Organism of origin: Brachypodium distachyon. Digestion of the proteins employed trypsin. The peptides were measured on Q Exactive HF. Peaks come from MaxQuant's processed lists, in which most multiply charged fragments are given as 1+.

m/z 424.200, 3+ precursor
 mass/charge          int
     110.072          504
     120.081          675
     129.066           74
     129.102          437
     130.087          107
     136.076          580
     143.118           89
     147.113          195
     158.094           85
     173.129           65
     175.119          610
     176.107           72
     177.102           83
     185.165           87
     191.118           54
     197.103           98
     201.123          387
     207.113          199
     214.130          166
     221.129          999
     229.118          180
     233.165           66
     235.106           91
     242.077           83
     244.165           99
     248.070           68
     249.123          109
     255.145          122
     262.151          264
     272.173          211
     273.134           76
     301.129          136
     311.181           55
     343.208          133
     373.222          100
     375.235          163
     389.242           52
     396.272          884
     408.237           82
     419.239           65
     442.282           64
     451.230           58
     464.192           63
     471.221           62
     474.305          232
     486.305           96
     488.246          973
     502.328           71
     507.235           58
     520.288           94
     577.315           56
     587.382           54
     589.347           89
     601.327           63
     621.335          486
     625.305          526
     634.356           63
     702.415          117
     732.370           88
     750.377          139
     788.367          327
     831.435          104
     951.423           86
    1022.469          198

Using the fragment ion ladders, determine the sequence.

Since the precursor at m/z 424.200 has charge 3+, its neutral mass is 1269.578 Da.

Stepping through the y ions from the C-terminus, beginning from water plus a proton (19.018):
y1 175.119: +156.101 = R
y2 262.151: +87.032 = S
y4 488.246: +226.095 = a gap (could be E + P, in either order)
y5 625.305: +137.059 = H
y6 788.367: +163.062 = Y
y7 951.423: +163.056 = Y
y8 1022.469: +71.046 = A
MH+ minus the last y ion: 248.12 = a gap (could be F + T, in either order)

Sequence with mass gaps: [gap 248.12]AYYH[gap 226.095]SR.

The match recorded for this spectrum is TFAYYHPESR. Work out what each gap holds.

The gap of 248.12 is TF, calculated 248.116.
The gap of 226.095 is PE, calculated 226.095.
Whole peptide: calculated 1269.578 Da, measured 1269.578.

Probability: 99%
Annotated peaks:
m/z 221.129: a2
m/z 488.246: y4
m/z 120.081: immonium F
m/z 175.119: y1
m/z 136.076: immonium Y
m/z 625.305: y5
m/z 110.072: immonium H
m/z 788.367: y6
m/z 262.151: y2
m/z 207.113: int(AY-CO)
m/z 1022.469: y8
m/z 301.129: int(YH)
m/z 249.123: b2
m/z 235.106: int(AY)
m/z 951.423: y7
m/z 158.094: y1-NH3
m/z 273.134: int(YH-CO)
m/z 464.192: int(YYH)
m/z 471.221: y4-NH3